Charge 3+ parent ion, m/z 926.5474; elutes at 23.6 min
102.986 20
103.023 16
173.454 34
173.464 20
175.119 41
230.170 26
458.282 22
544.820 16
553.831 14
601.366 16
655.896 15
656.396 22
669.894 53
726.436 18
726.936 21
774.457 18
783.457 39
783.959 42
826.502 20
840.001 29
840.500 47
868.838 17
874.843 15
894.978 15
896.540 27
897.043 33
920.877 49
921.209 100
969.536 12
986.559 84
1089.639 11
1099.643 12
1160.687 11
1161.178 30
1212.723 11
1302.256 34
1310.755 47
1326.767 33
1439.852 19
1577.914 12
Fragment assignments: parent-NH3+++ isotope at 921.21; y6 at 986.56; b8++ at 669.89; parent-NH3+++ at 920.88; b11++ isotope at 840.50; b10++ isotope at 783.96; y1 at 175.12; b10++ at 783.46; b17++ at 1302.26; b12++ isotope at 897.04; y9 at 1326.77; b11++ at 840.00; b12++ at 896.54; intact tag at 230.17; b2 at 458.28; b9++ isotope at 726.94; y10 at 1439.85; b10-H2O++ at 774.46; b9++ at 726.44; b6++ at 544.82; b7++ at 601.37; y6-NH3 at 969.54; y7 at 1099.64; y16++ at 1160.69; y8 at 1212.72
ID: (tmt)-LDSGK(tmt)ELHINLIPNK(tmt)QDR
Confidence in the match: confident
Chemical formula: C114[13C]12H212N31[15N]3O35
Explained intensity: 73%
Bonds covered: 9 of 17
From protein: Heat shock protein HSP 90-alpha (HSP90AA1, P07900)
Organism: Homo sapiens
Order not shown by the fragments: L1-D2, S3-E6, P13-D17

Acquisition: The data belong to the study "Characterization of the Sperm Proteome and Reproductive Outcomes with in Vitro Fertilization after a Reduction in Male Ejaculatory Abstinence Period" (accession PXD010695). The sample material stems from Homo sapiens. Recorded for this sample: material: sperm from semen; clinical group: normal. Digestion of the proteins employed trypsin. The fragmentation method was HCD, and the measurements were made on Orbitrap Fusion.